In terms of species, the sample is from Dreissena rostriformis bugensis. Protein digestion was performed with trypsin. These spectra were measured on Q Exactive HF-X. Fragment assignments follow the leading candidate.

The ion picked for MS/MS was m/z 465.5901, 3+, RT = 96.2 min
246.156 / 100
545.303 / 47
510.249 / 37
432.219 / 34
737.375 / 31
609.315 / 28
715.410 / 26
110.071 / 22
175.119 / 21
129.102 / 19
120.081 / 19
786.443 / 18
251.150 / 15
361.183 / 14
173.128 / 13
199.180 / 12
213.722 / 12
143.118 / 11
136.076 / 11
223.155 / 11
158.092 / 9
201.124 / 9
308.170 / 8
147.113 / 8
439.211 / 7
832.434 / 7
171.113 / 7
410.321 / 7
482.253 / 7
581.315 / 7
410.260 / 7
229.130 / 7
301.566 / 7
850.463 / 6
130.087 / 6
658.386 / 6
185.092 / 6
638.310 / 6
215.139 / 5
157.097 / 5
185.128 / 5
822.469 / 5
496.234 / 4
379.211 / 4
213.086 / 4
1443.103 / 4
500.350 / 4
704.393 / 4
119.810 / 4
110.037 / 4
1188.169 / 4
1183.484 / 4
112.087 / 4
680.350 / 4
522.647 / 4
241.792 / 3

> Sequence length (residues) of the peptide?
14 amino acid residues.

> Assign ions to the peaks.
175.119 y1 +R | 246.156 y2 +A | 361.183 y3 +D | 432.219 y4 +A | 545.303 y5 +L | 658.386 y6 +L | 715.410 y7 +G | 786.443 y8 +A | 251.150 b2 +HI | 308.170 b3 +G | 439.211 b4 +M | 510.249 b5 +A | 609.315 b6 +V | 680.350 b7 +A | 737.375 b8 +G | 850.463 b9 +L | 158.092 y1-NH3 | 229.130 y2-NH3 | 223.155 a2 | 482.253 a5 | 822.469 a9 | 143.118 int IG-CO | 171.113 int IG | 185.128 int LA | 110.071 H immonium | 112.087 R-NH3 immonium

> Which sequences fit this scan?
HIGMAVAGLLADAR
Chance of being right: 0.99
Lower-ranked matches: -

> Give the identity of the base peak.
For m/z 246.156, the assignment is y2: the last 2 residues (AR), charge 1+.

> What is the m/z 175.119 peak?
m/z 175.119 is identified as y1, representing the last residue (R), charge 1+.